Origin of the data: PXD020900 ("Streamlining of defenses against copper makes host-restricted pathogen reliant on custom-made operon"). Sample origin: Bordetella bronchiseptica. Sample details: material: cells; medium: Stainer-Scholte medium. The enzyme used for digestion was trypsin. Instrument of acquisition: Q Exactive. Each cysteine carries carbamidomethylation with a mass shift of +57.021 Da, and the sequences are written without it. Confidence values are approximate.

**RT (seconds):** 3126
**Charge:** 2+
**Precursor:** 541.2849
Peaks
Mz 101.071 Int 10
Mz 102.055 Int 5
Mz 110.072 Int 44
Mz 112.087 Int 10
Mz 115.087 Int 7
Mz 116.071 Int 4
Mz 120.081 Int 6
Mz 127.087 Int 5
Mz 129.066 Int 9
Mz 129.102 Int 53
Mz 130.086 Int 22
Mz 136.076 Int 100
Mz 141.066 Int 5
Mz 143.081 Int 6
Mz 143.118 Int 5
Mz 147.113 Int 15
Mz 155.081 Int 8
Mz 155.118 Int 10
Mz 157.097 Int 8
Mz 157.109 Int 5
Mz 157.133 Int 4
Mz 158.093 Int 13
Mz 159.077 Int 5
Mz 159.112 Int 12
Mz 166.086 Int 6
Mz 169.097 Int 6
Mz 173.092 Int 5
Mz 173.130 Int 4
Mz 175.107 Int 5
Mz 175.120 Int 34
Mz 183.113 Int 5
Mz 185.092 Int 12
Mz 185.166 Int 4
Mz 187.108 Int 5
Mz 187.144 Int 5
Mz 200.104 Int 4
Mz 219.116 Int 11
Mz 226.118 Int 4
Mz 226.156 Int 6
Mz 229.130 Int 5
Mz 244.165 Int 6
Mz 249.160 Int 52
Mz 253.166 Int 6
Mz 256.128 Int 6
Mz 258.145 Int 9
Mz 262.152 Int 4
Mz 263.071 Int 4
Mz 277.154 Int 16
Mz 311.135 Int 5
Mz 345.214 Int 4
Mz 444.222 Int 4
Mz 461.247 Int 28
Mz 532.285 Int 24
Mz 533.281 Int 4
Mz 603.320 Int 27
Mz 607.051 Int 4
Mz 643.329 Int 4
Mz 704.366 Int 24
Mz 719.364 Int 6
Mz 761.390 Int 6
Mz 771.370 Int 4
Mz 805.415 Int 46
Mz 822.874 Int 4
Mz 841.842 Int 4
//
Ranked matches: {"LYTTAAGSAAR": 0.99}
PTMs: none
Molecular formula: C46H76N14O16
Cleavages seen: 6 of 10
Species: Bordetella bronchiseptica
Observed mass: 1080.555 Da
Fragment assignments: internal AG-CO (101.071) | R-NH3 immonium (112.087) | internal AA-CO (115.087) | internal AG (129.066) | Y immonium (136.076) | internal SA-H2O (141.066) | internal AA (143.081) | internal TA-H2O (155.081) | y1-H2O (157.109) | y1-NH3 (158.093) | internal SA (159.077) | internal TA (173.092) | y1 (175.120) | internal AAG (200.104) | y2-NH3 (229.130) | a2 (249.160) | b2 (277.154) | y5-NH3 (444.222) | y5 (461.247) | y6 (532.285) | y7 (603.320) | y8 (704.366) | y9 (805.415)